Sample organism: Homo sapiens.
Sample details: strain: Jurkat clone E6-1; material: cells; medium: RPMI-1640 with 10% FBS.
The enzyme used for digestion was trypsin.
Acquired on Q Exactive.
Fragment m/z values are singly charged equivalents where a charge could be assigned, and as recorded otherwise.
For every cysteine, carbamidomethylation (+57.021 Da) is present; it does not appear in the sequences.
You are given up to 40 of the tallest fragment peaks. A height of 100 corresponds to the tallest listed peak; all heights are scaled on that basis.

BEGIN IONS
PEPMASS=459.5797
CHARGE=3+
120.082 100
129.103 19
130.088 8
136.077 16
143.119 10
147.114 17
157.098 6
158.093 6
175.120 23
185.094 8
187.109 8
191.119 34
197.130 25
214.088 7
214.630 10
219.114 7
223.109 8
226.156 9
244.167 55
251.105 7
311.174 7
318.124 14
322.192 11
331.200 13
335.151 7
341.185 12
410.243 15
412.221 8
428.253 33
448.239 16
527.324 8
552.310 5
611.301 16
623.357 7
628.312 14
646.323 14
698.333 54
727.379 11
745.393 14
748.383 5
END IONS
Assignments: y1 +K (147.114), y2 +P (244.167), y4 +SP (428.253), y4++ (214.630), y1-H2O (129.103), y1-NH3 (130.088), y2-H2O (226.156), y7-NH3++ (341.185), b4-NH3 (410.243)
Proposed sequence: QAVKDHNVGSPPK
ID confidence: 0.85
Not ruled out: something unlisted, 0.15
Mods: none
Theoretical neutral mass: 1375.7208 Da
Intensity explained: 27%
Cleavages seen: 3 of 12
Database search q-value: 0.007
Organism: Homo sapiens
Measured neutral mass: 1375.717 Da
Order taken from the database: Q1-G9, S10-P11